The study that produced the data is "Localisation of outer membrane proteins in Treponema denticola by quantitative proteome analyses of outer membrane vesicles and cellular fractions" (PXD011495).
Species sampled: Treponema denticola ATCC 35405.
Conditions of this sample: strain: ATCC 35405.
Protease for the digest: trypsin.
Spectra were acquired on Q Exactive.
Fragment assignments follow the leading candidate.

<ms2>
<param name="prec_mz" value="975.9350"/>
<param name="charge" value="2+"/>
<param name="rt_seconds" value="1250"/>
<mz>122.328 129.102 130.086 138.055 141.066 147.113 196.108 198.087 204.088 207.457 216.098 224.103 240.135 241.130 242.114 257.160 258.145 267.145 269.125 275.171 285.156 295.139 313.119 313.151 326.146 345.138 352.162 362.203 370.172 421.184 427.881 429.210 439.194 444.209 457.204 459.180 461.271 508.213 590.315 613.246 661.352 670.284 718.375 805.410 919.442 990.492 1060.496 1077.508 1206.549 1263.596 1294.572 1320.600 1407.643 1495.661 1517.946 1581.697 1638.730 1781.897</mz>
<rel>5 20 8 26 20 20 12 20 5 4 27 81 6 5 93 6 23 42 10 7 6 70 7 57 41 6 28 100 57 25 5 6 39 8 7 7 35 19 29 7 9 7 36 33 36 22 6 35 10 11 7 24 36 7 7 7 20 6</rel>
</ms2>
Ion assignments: 147.113 y1; 275.171 y2; 362.203 y3; 461.271 y4; 590.315 y5; 661.352 y6; 718.375 y7; 805.410 y8; 919.442 y9; 990.492 y10; 1077.508 y11; 1206.549 y12; 1263.596 y13; 1320.600 y14; 1407.643 y15; 1581.697 y17; 1638.730 y18; 141.066 b2; 242.114 b3; 313.151 b4; 370.172 b5; 457.204 b6; 129.102 y1-H2O; 130.086 y1-NH3; 257.160 y2-H2O; 258.145 y2-NH3; 1060.496 y11-NH3; 224.103 b3-H2O; 295.139 b4-H2O; 352.162 b5-H2O; 439.194 b6-H2O; 670.284 b9-H2O; 285.156 a4; 429.210 a6; 198.087 int(SQ-H2O); 216.098 int(SQ); 345.138 int(GESA); 444.209 int(EVSQ)
Suggested sequence: [Delta:H(2)C(2)]-GGTAGSSSGGESANSGAEVSQK
Reliability: 0.90
Mods: an acetaldehyde adduct on the N-terminus
Calculated monoisotopic mass: 1949.8563 Da
Precursor mass error: -0.4 ppm
Explained intensity: 81%
Bonds covered: 20 of 21
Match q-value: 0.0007
Organism: Treponema denticola
Measured neutral mass: 1949.855 Da
Residues whose order the peaks leave open: G1-G2